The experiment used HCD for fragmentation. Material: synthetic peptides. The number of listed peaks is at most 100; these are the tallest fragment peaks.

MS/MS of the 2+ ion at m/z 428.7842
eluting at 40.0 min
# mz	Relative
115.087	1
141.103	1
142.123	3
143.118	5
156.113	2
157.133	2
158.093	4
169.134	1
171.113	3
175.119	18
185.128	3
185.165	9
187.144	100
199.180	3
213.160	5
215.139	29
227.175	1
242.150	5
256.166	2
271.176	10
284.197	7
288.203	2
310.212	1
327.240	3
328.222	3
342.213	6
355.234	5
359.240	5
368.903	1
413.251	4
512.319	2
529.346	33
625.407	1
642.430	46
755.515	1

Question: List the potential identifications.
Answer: TLLVAALR - 99%

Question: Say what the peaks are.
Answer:
* 143.118 = internal-VA-CO
* 157.133 = internal-AL-CO
* 158.093 = y1-NH3
* 171.113 = internal-VA
* 175.119 = y1
* 185.128 = internal-AL
* 185.165 = internal-LV-CO
* 187.144 = a2
* 199.180 = internal-LL-CO
* 213.160 = internal-LV
* 215.139 = b2
* 227.175 = internal-LL
* 242.150 = internal-VAA
* 256.166 = internal-AAL
* 271.176 = y2-NH3
* 284.197 = internal-LVA
* 288.203 = y2
* 310.212 = b3-H2O
* 328.222 = b3
* 342.213 = y3-NH3
* 355.234 = internal-LVAA
* 359.240 = y3
* 413.251 = y4-NH3
* 512.319 = y5-NH3
* 529.346 = y5
* 625.407 = y6-NH3
* 642.430 = y6
* 755.515 = y7

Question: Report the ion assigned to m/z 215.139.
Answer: m/z 215.139 is due to b2, that is, the first 2 residues (TL), charge 1+.